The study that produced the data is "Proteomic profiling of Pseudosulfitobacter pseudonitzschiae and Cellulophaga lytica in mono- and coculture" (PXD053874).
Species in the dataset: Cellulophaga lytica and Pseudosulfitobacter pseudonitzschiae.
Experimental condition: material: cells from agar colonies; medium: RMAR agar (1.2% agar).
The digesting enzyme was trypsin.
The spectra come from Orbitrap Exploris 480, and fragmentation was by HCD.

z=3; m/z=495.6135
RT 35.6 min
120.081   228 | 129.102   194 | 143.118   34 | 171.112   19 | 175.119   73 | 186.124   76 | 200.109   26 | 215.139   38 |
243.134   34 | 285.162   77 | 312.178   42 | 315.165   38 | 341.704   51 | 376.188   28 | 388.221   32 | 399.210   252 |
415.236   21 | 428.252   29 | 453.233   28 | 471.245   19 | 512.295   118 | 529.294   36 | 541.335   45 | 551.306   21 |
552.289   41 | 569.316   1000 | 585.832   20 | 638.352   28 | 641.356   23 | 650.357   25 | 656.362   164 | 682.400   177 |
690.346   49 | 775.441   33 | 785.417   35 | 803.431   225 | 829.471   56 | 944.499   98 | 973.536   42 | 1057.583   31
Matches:
- GKELLDFLGLSHR [very strong, 99%]
Elemental formula: C67H109N19O19
Calculated monoisotopic mass: 1483.8147 Da
Mass error: +2.7 ppm
Bonds covered: 11 of 12
Precursor neutral mass: 1483.819 Da
Residues whose order the peaks leave open: G1-K2
Annotation: 175.119 [y1] | 312.178 [y2] | 399.210 [y3] | 200.109 [y3 2+] | 512.295 [y4] | 569.316 [y5] | 285.162 [y5 2+] | 682.400 [y6] | 341.704 [y6 2+] | 829.471 [y7] | 415.236 [y7 2+] | 944.499 [y8] | 1057.583 [y9] | 529.294 [y9 2+] | 585.832 [y10 2+] | 650.357 [y11 2+] | 186.124 [b2] | 315.165 [b3] | 428.252 [b4] | 541.335 [b5] | 656.362 [b6] | 803.431 [b7] | 973.536 [b9] | 551.306 [y5-H2O] | 552.289 [y5-NH3] | 641.356 [y11-H2O 2+] | 638.352 [b6-H2O] | 785.417 [b7-H2O] | 775.441 [a7] | 143.118 [internal-LG-CO] | 171.112 [internal-LG] | 215.139 [internal-EL-CO] | 243.134 [internal-EL] | 376.188 [internal-LDF] | 471.245 [internal-ELLD] | 120.081 [imm F]